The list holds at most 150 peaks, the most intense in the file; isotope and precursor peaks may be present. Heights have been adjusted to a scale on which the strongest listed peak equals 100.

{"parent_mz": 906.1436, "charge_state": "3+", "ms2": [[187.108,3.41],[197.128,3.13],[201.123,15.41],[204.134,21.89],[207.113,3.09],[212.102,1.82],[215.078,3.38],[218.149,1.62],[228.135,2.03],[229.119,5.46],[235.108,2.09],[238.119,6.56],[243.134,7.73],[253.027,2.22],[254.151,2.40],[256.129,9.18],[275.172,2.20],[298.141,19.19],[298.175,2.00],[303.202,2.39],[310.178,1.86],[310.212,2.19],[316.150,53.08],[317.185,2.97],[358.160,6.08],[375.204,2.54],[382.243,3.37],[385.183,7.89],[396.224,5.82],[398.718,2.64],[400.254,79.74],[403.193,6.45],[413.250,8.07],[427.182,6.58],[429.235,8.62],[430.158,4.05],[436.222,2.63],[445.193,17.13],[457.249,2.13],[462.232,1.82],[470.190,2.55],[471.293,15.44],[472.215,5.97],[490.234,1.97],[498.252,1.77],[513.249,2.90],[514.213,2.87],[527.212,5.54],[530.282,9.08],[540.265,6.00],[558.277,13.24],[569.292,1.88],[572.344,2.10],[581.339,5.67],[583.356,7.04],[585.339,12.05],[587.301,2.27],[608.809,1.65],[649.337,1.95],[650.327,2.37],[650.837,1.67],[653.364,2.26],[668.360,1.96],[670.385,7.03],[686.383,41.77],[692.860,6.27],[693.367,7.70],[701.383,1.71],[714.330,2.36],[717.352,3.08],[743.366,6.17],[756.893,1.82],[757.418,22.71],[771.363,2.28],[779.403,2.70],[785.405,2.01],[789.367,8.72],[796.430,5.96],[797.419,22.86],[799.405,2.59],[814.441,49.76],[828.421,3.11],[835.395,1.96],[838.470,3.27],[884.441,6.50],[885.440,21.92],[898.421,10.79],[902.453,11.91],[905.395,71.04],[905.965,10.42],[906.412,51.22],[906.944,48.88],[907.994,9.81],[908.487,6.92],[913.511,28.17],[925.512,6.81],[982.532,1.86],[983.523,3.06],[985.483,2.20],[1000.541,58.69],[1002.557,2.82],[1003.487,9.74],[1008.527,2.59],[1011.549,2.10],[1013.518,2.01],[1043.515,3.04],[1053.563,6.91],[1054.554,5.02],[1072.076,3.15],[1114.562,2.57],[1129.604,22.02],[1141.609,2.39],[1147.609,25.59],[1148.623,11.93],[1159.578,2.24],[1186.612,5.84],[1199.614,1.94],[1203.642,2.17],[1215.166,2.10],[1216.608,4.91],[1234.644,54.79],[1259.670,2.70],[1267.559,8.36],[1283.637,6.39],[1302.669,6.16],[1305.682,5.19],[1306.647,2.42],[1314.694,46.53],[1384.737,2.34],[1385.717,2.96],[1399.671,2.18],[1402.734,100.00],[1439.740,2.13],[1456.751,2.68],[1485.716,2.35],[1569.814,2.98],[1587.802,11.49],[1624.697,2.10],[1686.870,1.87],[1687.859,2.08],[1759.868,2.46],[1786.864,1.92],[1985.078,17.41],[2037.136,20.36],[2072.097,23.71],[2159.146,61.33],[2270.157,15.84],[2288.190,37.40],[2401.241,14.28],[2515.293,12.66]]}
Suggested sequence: LSDLESSGLKVGQPASFSVQTNAPVGK
ID confidence: high, 99%
Chemical formula: C118H194N32O41 | Calculated mass: 2715.4079 Da | Error: +0.4 ppm | Share of listed intensity explained: 67% | Bond coverage: 23 of 26 | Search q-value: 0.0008 | From protein: Calponin-homology (CH) domain-containing protein (NEMVEDRAFT_v1g239614, A7RNL3) | Protein's organism: Nematostella vectensis | Neutral mass: 2715.409 Da | Residues whose order the peaks leave open: L1-S2, G12-Q13, G26-K27
Annotation: y2-NH3 (187.108), internal PV (197.128), b2 (201.123), y2 (204.134), internal SF-CO (207.113), internal VQ (228.135), internal DL (229.119), internal SF (235.108), internal PAS-H2O (238.119), internal LE (243.134), internal PVG (254.151), internal PAS (256.129), b3-H2O (298.141), y3 (303.202), b3 (316.150), internal DLE (358.160), y4-H2O (382.243), y8-H2O(2+) (398.718), y4 (400.254), internal KVGQ (413.250), b4 (429.235), internal SDLE (445.193), internal FSVQ (462.232), y5 (471.293), a5 (530.282), b5-H2O (540.265), b5 (558.277), y6 (585.339), b13-NH3(2+) (649.337), y7 (686.383), y14-H2O(2+) (692.860), y14-H2O(2+) 13C (693.367), b7-H2O (714.330), y15-H2O(2+) (756.893), b16(2+) (785.405), b8 (789.367), y8-H2O (796.430), y8-NH3 (797.419), y8 (814.441), b9-H2O (884.441), b9 (902.453), y18(2+) (907.994), y18(2+) 13C (908.487), y9 (913.511), y10-H2O (982.532), y10-NH3 (983.523), y10 (1000.541), b10-NH3 (1013.518), b22-H2O(2+) (1114.562), b11 (1129.604), y11 (1147.609), y12 (1234.644), y13 (1305.682), b13 (1314.694), y14-H2O (1384.737), y14-NH3 (1385.717), y14 (1402.734), b16 (1569.814), y16 (1587.802), y17 (1686.870), b18-NH3 (1786.864), y20 (1985.078), y21 (2072.097), y22 (2159.146), y23-H2O (2270.157), y23 (2288.190), y24 (2401.241)

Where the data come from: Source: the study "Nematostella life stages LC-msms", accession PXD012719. Source organism: Nematostella vectensis. Proteolysis was carried out with trypsin. Measurements were performed with Q Exactive as the instrument. Processing: isotope clusters collapsed and converted to charge 1; other peaks left as measured.